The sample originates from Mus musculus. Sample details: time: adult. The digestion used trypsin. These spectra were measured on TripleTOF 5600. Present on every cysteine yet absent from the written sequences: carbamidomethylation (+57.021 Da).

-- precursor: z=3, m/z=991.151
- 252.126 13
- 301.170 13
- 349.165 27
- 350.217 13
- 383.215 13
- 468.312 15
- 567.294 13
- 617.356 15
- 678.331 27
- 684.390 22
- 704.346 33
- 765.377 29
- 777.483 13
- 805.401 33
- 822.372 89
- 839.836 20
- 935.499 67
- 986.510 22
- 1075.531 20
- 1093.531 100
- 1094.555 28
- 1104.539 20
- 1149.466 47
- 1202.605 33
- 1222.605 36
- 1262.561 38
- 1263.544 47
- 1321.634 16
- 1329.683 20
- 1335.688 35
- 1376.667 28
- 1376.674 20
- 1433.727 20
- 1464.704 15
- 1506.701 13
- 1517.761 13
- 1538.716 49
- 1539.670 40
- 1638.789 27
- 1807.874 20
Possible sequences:
  MRECDGLTDALLYVIQSALGSSEIDSK: 0.90
Calculated monoisotopic mass: 2970.4314 Da
Cleavages seen: 8 of 26
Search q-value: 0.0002
Order not fixed by the main ion series: M1-A10, L12-Y13, V14-Q16, S17-L19, S22-I24, D25-K27
Annotation:
- 252.126 13 = ?
- 301.170 13 = ?
- 349.165 27 = y3
- 350.217 13 = ?
- 383.215 13 = ?
- 468.312 15 = ?
- 567.294 13 = ?
- 617.356 15 = ?
- 678.331 27 = y6
- 684.390 22 = ?
- 704.346 33 = ?
- 765.377 29 = y7
- 777.483 13 = ?
- 805.401 33 = ?
- 822.372 89 = y8
- 839.836 20 = ?
- 935.499 67 = ?
- 986.510 22 = ?
- 1075.531 20 = b19++
- 1093.531 100 = y11
- 1094.555 28 = ?
- 1104.539 20 = ?
- 1149.466 47 = b10
- 1202.605 33 = ?
- 1222.605 36 = ?
- 1262.561 38 = b11
- 1263.544 47 = ?
- 1321.634 16 = ?
- 1329.683 20 = ?
- 1335.688 35 = ?
- 1376.667 28 = ?
- 1376.674 20 = ?
- 1433.727 20 = y14
- 1464.704 15 = ?
- 1506.701 13 = ?
- 1517.761 13 = ?
- 1538.716 49 = b13
- 1539.670 40 = ?
- 1638.789 27 = ?
- 1807.874 20 = ?